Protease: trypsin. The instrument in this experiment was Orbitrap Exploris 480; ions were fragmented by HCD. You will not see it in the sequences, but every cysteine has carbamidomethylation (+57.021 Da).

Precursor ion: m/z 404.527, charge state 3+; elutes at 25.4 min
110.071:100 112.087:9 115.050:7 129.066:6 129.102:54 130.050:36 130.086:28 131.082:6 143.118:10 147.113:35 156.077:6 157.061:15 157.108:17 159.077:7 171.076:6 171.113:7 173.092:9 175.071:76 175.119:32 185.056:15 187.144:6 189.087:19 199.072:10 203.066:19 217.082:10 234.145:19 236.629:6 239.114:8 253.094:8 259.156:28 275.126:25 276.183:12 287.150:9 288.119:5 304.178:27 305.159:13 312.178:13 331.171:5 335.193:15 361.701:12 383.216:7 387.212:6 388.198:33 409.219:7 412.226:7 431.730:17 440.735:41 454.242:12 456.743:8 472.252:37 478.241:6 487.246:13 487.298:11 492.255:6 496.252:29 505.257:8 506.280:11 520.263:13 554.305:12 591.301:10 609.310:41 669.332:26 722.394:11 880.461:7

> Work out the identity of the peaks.
y1 +K 147.113, y2 +S 234.145, y3 +T 335.193, y4 +H 472.252, y4^2+ 236.629, y5 +H 609.310, y5^2+ 305.159, y6 +I 722.394, y6^2+ 361.701, y7^2+ +T 412.226, y8 +G 880.461, y8^2+ 440.735, y9^2+ +E 505.257, b2 +DS 203.066, y1-H2O 129.102, y1-NH3 130.086, y4-H2O 454.242, y5-H2O 591.301, y8-H2O^2+ 431.730, y9-H2O^2+ 496.252, b2-H2O 185.056, a2 175.071, int(GT-CO) 131.082, int(GT) 159.077, int(TS-H2O) 171.076, int(TS) 189.087, int(SE-H2O) 199.072, int(SE) 217.082, int(HT) 239.114, int(HH) 275.126, int(EGT) 288.119, int(GTIH) 409.219, H immonium 110.071

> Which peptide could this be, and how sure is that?
* DSEGTIHHTSK, very high